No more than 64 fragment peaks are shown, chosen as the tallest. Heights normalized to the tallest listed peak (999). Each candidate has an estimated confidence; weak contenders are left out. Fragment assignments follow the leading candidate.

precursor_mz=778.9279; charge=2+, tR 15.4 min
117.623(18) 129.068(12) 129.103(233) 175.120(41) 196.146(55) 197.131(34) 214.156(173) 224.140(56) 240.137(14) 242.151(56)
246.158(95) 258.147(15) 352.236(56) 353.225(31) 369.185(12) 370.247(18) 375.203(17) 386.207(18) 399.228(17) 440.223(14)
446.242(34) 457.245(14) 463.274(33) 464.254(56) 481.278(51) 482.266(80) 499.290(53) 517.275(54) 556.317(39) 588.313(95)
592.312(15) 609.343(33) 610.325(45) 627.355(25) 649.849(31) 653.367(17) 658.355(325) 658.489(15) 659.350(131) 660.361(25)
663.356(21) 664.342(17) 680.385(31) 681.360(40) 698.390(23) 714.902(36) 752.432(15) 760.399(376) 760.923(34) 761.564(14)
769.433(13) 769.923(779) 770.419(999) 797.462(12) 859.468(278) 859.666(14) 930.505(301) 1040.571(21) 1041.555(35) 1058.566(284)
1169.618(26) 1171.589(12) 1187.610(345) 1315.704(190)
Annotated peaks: y1 175.120, y2 246.158, y3 375.203, y4 446.242, y5 517.275, y6 588.313, y7 659.350, y8 760.399, y9 859.468, y10 930.505, y11 1058.566, y12 1187.610, y13 1315.704, y13^2 658.355, y14^2 714.902, b2 242.151, b3 370.247, b4 499.290, b5 627.355, b6 698.390, b7 797.462, b7^2 399.228, b10 1040.571, b11^2 556.317, y10-NH3^2 457.245, y13-NH3^2 649.849, b2-H2O 224.140, b3-H2O 352.236, b3-NH3 353.225, b4-H2O 481.278, b4-NH3 482.266, b5-H2O 609.343, b5-NH3 610.325, b6-NH3 681.360, a2 214.156, p-H2O^2 769.923, p-NH3^2 770.419, KE-H2O internal 240.137, KE internal 258.147, KEQ internal 386.207
Leading candidate: QIKEQAVTAAAAEAR (very high)
Modifications: none | Precursor mass error: +6.1 ppm | Cleavages seen: 14 of 14 | Specificity: one end was not made by the enzyme | Residues the ladder does not order: none

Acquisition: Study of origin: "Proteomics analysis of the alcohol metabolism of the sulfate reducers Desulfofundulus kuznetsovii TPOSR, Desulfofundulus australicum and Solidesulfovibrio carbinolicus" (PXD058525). Sample conditions: material: cells; genotype: wild type; treatment: electron donor: ethanol; dose: 20 mM; medium: sulfate basal medium with cobalt and vitamin B12; time: mid-exponential phase. Protein cleavage by trypsin. Data were collected with HCD fragmentation on Orbitrap Exploris 480.